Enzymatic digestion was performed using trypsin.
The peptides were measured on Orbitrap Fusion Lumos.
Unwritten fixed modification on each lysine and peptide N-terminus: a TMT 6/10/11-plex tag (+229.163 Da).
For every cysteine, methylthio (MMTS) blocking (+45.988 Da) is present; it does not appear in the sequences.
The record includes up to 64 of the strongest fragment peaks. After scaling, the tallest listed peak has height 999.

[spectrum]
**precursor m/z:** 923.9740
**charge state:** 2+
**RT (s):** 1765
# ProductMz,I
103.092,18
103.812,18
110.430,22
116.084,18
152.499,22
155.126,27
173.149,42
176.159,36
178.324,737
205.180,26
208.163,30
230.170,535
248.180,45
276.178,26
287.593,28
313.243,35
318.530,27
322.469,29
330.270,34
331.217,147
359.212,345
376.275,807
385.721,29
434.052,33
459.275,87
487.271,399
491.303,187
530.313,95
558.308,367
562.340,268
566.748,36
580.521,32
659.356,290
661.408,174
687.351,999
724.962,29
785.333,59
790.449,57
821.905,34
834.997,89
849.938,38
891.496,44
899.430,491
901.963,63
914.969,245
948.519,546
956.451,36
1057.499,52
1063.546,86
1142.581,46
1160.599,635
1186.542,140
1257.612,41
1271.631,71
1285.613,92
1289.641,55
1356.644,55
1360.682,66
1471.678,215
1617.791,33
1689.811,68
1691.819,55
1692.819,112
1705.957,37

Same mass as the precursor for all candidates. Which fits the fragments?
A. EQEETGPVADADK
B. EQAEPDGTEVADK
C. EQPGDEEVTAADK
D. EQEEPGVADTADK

Candidate B, EQAEPDGTEVADK.

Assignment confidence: 99%
Identified fragments:
| m/z | ion |
|---|---|
| 230.170 | tag ion |
| 331.217 | a1 |
| 359.212 | b1 |
| 376.275 | y1 |
| 459.275 | a2 |
| 487.271 | b2 |
| 491.303 | y2 |
| 530.313 | a3 |
| 558.308 | b3 |
| 562.340 | y3 |
| 659.356 | a4 |
| 661.408 | y4 |
| 687.351 | b4 |
| 790.449 | y5 |
| 891.496 | y6 |
| 899.430 | b6 |
| 914.969 | precursor-H2O^2 |
| 948.519 | y7 |
| 956.451 | b7 |
| 1057.499 | b8 |
| 1063.546 | y8 |
| 1142.581 | y9-H2O |
| 1160.599 | y9 |
| 1186.542 | b9 |
| 1257.612 | a10 |
| 1271.631 | y10-H2O |
| 1285.613 | b10 |
| 1289.641 | y10 |
| 1356.644 | b11 |
| 1360.682 | y11 |
| 1471.678 | b12 |